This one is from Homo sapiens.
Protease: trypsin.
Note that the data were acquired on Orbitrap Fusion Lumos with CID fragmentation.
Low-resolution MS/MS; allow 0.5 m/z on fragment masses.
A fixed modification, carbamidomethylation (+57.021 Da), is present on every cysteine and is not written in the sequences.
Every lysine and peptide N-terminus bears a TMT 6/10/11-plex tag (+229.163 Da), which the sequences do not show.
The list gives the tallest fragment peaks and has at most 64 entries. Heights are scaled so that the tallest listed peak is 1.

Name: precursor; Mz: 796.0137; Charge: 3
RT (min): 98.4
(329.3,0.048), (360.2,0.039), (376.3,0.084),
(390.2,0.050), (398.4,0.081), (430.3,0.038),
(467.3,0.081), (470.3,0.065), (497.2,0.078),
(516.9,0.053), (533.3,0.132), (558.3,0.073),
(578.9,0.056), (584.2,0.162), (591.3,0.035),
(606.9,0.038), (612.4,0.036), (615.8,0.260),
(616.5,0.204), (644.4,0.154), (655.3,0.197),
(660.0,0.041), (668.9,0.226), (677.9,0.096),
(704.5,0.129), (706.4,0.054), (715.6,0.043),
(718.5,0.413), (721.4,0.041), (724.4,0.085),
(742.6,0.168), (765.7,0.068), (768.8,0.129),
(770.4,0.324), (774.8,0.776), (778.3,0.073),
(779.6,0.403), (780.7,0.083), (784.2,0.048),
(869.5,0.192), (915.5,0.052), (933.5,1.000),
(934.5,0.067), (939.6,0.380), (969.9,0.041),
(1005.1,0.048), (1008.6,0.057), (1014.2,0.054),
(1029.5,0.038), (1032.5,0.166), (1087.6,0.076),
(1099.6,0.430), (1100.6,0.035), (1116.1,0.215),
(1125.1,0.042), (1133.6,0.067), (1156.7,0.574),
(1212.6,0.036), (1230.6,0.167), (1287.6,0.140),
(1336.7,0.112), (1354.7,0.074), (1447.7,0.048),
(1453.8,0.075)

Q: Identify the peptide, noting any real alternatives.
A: VTWYCCGPTVYDASHM(+15.99)GH
Estimated probability: 99%

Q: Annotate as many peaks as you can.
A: 933.5 = y8, 1156.7 = b7, 1099.6 = b6, 718.5 = b10-H2O 2+, 779.6 = b4, 939.6 = b5, 770.4 = y7, 615.8 = y11 2+, 668.9 = b9-H2O 2+, 1116.1 = b17 2+, 616.5 = b3, 655.3 = y6, 1230.6 = y11, 1032.5 = y9, 584.2 = y5, 644.4 = y12 2+, 1287.6 = y12, 1336.7 = b9-H2O, 677.9 = b9 2+, 724.4 = y13 2+, 780.7 = b4 13C, 467.3 = y8 2+, 497.2 = y4, 1087.6 = b16 2+, 1453.8 = b10, 1354.7 = b9, 558.3 = y10-H2O 2+, 934.5 = y8 13C, 1133.6 = y10, 1014.2 = b15 2+, 516.9 = y9 2+, 915.5 = y8-H2O, 1447.7 = y13, 1005.1 = b15-H2O 2+, 329.3 = b1, 360.2 = y3, 606.9 = y11-H2O 2+, 430.3 = b2, 1029.5 = y17 2+, 1212.6 = y11-H2O, 1100.6 = b6 13C

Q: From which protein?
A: Cysteine--tRNA ligase, cytoplasmic (CARS1, P49589), residues 50 to 67.

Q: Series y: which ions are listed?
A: y3, y4, y5, y6, y7, y8, y9, y10, y11, y12, y13 and y17.